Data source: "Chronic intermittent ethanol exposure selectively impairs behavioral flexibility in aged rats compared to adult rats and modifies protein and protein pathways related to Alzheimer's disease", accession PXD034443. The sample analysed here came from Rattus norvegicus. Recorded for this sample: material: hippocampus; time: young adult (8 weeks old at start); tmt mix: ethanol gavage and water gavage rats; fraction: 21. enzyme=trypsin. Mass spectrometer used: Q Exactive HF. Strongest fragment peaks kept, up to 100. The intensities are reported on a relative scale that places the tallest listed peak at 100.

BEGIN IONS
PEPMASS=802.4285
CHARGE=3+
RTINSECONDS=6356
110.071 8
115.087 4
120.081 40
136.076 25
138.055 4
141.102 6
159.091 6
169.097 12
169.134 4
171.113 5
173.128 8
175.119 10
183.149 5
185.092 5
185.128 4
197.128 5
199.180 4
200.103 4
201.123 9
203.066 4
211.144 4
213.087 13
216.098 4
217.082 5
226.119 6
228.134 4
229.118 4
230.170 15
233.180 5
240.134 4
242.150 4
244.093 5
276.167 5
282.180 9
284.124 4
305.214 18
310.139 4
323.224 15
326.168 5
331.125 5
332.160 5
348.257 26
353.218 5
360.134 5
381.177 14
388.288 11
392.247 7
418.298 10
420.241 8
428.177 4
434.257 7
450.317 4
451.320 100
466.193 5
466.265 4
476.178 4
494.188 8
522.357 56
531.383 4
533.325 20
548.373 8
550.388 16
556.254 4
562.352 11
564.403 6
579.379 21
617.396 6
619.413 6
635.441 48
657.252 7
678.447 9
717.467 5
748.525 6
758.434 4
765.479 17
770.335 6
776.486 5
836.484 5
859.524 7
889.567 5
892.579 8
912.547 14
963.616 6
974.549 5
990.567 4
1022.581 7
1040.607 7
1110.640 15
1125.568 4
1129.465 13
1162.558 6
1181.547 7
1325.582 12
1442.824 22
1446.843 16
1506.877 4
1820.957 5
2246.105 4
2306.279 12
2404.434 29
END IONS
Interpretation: SDAGYYIC(+57.02)QALTVAGSILAK(+304.21) (secure)
PTMs: carbamidomethylation on C8 and a TMTpro tag on K20
Intensity explained: 34%
Bonds covered: 12 of 19
Protein match: Roundabout guidance receptor 2 (Robo2, A0ABK0LCL0)
Species: Rattus norvegicus
Measured neutral mass: 2404.264 Da
Residues whose order the peaks leave open: S1-D2, A3-G4, C8-A10, L11-V13, G15-S16
Peak identities: 136.076 Imm-Y; 203.066 b2; 216.098 int. AGS; 228.134 int. VAG; 244.093 int. DAG; 305.214 whole tag; 331.125 b4; 360.134 int. C(+57.02)QA; 451.320 y1; 466.193 a5; 476.178 b5-H2O; 494.188 b5; 522.357 y2; 635.441 y3; 657.252 b6; 748.525 y4; 770.335 b7; 892.579 y6; 963.616 y7; 1129.465 b10; 1325.582 b12-H2O